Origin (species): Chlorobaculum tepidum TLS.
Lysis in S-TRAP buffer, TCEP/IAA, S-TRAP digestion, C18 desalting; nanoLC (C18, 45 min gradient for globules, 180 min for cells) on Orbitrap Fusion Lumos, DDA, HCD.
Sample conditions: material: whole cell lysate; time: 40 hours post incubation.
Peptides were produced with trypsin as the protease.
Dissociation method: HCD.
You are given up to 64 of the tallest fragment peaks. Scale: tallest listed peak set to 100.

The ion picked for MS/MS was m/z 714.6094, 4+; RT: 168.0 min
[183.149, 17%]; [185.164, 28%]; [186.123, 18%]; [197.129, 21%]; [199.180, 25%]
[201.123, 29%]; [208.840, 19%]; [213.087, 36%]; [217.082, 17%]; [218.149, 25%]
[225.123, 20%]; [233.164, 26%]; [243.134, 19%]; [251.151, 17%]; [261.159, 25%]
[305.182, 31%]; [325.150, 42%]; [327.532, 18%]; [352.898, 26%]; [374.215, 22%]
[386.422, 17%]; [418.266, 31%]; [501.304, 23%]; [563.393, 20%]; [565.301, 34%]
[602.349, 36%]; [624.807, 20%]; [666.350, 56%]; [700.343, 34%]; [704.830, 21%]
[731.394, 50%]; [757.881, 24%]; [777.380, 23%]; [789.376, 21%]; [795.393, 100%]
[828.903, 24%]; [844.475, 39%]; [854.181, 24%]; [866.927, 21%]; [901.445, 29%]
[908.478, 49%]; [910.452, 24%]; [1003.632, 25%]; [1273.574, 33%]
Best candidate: LQSSHFLDEDTKLFASQLETM[Oxidation]LSAK
Probability: 99%
Also possible: nothing close
Modifications: oxidation on M21
Elemental formula: C125H199N31O43S
Monoisotopic mass: 2854.4059 Da
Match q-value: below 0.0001
Measured neutral mass: 2854.408 Da
Labelled peaks: 201.12 y2-NH3 | 217.08 int DT | 218.15 y2 | 225.12 b2-NH3 | 233.16 int FL-CO | 243.13 int LE | 261.16 int FL | 305.18 y3 | 418.27 y4 | 501.30 y5-CH4SO | 565.30 y5 | 602.35 y6-CH4SO | 666.35 y6 | 700.34 b6 | 731.39 y7-CH4SO | 757.88 b13++ | 777.38 y7-H2O | 795.39 y7 | 844.48 y8-CH4SO | 866.93 b15++ | 901.45 b16-H2O++ | 908.48 y8 | 910.45 b16++ | 1273.57 b11